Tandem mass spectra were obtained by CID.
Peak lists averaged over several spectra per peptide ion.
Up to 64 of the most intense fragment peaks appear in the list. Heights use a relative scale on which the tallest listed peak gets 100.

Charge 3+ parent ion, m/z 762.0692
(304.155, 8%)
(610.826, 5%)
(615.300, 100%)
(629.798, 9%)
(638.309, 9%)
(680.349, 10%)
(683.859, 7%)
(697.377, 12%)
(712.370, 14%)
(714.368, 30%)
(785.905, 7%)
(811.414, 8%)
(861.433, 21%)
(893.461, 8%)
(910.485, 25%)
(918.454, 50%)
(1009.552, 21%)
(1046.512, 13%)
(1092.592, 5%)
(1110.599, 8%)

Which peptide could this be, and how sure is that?
GLGLENINVVTQQGFVPVDER [99%]

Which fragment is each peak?
304.155 y2 | 615.300 y5 | 629.798 y11-NH3++ | 638.309 y11++ | 680.349 b7-NH3 | 697.377 b7 | 714.368 y6 | 811.414 b8 | 861.433 y7 | 893.461 b9-NH3 | 910.485 b9 | 918.454 y8 | 1009.552 b10 | 1046.512 y9 | 1092.592 b11-H2O | 1110.599 b11

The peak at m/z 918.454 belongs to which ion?
The signal at m/z 918.454 corresponds to y8, namely the last 8 residues (GFVPVDER), charge 1+.

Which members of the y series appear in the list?
y2, y5, y6, y7, y8, y9 and y11.

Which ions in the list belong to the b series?
b7, b8, b9, b10 and b11.